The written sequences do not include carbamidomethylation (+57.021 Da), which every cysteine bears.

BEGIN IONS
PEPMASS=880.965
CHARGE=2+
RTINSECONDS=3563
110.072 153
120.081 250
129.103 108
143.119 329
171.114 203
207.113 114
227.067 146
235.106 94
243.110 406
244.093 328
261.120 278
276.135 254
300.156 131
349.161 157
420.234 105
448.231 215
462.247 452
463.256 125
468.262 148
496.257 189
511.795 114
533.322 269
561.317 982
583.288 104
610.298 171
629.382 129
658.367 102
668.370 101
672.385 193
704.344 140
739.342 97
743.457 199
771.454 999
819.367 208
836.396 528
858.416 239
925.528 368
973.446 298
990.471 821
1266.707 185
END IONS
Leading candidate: VPNHLPLPGPPFSFQN
How sure: 0.99
Alternative assignments: -
Chemical formula: C84H121N21O21
Calculated monoisotopic mass: 1759.9046 Da
Share of listed intensity explained: 83%
Protein: KN motif and ankyrin repeat domain-containing protein 4 (KANK4, Q5T7N3)
Protein positions: 241-256
Species: Homo sapiens
Neutral mass: 1759.915 Da
Stretches of unproven order: V1-H4, P8-G9, P11-F12, S13-F14, Q15-N16
Ions assigned:
110.072: imm H
120.081: imm F
207.113: int(FS-CO)
235.106: int(FS)
243.110: y2-H2O
244.093: y2-NH3
261.120: y2
276.135: int(FQ)
349.161: int(PNH)
420.234: a4
448.231: b4
462.247: int(PNHL)
496.257: int(PGPPF)
511.795: b10 2+
533.322: a5
561.317: b5
583.288: int(PGPPFS)
658.367: b6
668.370: b13-H2O 2+
672.385: int(PNHLPL)
704.344: int(PPFSFQ)
739.342: y6
743.457: a7
771.454: b7
819.367: y7-NH3
836.396: y7
925.528: b9
973.446: y9-NH3
990.471: y9
1266.707: b12

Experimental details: organism=Homo sapiens. Fragmentation | HCD.